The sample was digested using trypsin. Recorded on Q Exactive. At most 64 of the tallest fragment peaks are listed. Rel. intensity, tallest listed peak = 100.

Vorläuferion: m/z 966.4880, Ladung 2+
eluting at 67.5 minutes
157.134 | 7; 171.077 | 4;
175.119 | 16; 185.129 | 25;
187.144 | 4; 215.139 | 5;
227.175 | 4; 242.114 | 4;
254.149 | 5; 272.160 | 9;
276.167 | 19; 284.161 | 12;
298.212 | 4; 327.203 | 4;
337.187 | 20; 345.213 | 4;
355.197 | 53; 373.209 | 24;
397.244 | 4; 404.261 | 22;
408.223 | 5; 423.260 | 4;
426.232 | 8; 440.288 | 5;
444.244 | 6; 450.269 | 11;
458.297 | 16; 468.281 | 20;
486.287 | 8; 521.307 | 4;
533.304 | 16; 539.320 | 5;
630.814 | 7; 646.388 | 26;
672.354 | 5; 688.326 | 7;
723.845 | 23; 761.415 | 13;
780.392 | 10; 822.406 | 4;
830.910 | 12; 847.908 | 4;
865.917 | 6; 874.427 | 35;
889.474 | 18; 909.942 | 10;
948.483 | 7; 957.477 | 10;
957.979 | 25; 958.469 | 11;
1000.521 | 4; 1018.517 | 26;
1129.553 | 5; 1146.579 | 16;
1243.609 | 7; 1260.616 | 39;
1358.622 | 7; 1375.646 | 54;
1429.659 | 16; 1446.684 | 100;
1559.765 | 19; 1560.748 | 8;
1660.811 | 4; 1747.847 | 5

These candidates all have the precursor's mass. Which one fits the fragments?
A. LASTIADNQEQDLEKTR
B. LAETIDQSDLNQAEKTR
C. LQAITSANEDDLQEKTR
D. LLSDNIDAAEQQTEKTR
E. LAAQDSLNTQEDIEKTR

(A)

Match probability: 99%
Peaks accounted for: 175.119 [y1], 276.167 [y2], 404.261 [y3], 533.304 [y4], 646.388 [y5], 761.415 [y6], 889.474 [y7], 1018.517 [y8], 1146.579 [y9], 1260.616 [y10], 630.814 [y10++], 1375.646 [y11], 688.326 [y11++], 1446.684 [y12], 723.845 [y12++], 1559.765 [y13], 780.392 [y13++], 1660.811 [y14], 830.910 [y14++], 1747.847 [y15], 874.427 [y15++], 909.942 [y16++], 185.129 [b2], 272.160 [b3], 373.209 [b4], 486.287 [b5], 672.354 [b7], 1129.553 [y9-NH3], 1358.622 [y11-NH3], 1429.659 [y12-NH3], 865.917 [y15-NH3++], 254.149 [b3-H2O], 355.197 [b4-H2O], 468.281 [b5-H2O], 539.320 [b6-H2O], 157.134 [a2], 345.213 [a4], 458.297 [a5], 957.477 [precursor-H2O++], 957.979 [precursor-NH3++], 187.144 [TI-CO internal], 215.139 [TI internal]